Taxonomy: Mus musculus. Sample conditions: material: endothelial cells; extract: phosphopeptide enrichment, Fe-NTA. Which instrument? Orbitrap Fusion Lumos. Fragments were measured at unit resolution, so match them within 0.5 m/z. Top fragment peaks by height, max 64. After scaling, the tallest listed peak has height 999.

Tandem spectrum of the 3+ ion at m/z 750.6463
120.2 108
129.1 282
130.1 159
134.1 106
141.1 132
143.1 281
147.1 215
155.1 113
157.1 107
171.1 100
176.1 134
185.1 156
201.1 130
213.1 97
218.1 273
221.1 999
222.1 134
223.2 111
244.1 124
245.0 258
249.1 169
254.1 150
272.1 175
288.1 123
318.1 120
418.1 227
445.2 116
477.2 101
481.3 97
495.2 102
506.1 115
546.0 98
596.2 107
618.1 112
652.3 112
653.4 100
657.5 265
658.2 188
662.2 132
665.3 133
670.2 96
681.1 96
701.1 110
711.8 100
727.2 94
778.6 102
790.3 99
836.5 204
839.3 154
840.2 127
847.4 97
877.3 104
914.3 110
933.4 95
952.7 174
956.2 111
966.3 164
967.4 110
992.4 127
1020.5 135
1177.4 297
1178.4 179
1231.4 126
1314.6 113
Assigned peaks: 221.1 a2; 1177.4 y12; 218.1 y2; 418.1 y4; 147.1 y1; 836.5 y16++; 658.2 y13++; 1178.4 y12 13C; 249.1 b2; 662.2 y6; 201.1 y2-NH3; 992.4 y10; 318.1 b3-H3PO4; 1314.6 y13; 596.2 b5-H3PO4; 877.3 y9; 790.3 y8
Potential peptides: {"TFS[+79.9663]YDEIHGQDSGAEDSIAK": 0.98}
Elemental formula: C92H137N24O40P | Calculated monoisotopic mass: 2248.9162 Da | Mass error: +0.4 ppm | Intensity explained: 37% | Observed mass: 2248.917 Da | Residues whose order the peaks leave open: T1-F2, S3-Y4, D5-I7, G9-Q10, G13-A14, E15-D16, S17-I18